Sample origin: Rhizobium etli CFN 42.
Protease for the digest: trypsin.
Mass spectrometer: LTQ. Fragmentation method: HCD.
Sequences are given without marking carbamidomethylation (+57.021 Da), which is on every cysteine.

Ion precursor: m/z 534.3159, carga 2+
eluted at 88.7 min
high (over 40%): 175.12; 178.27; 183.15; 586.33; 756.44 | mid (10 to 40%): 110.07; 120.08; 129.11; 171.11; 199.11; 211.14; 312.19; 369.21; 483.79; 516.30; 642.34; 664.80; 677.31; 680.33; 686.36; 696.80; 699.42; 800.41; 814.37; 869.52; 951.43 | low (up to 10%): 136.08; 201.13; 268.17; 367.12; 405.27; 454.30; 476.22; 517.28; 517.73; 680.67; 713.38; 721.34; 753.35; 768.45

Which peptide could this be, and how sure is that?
{"TPIGLPTNVR": 0.99}

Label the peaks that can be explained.
- y1, 175.12
- y5, 586.33
- y6, 699.42
- y7, 756.44
- y8, 869.52
- y9^2, 483.79
- b2, 199.11
- b3, 312.19
- b4, 369.21
- a2, 171.11
- int(PI-CO), 183.15
- int(PI), 211.14
- int(PIG), 268.17